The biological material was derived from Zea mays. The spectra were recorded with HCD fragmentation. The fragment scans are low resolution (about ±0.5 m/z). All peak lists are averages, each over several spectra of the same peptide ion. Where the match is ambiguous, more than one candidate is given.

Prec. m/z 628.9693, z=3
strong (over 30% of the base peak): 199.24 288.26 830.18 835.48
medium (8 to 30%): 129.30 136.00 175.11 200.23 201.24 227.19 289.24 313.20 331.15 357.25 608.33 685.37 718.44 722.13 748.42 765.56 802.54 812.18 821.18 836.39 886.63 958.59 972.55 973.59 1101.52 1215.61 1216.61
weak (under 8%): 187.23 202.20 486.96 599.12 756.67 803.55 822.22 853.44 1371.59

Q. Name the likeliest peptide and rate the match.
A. LLESNINEHSSEEDIR
Chance of being right: 0.99
Lower-ranked matches: none found

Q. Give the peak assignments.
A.
ion	m/z
y1 +R	175.11
y2 +I	288.26
y5++ +EED	331.15
y6 +S	748.42
y7 +S	835.48
y8 +H	972.55
y8++	486.96
y9 +E	1101.52
y10 +N	1215.61
y10++	608.33
y12++ +NI	722.13
y13++ +S	765.56
y14++ +E	830.18
y15++ +L	886.63
b2 +LL	227.19
a2	199.24
y7 iso1	836.39
y8 iso1	973.59
y10 iso1	1216.61

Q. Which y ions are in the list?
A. y1, y2, y5, y6, y7, y8, y9, y10, y12, y13, y14 and y15.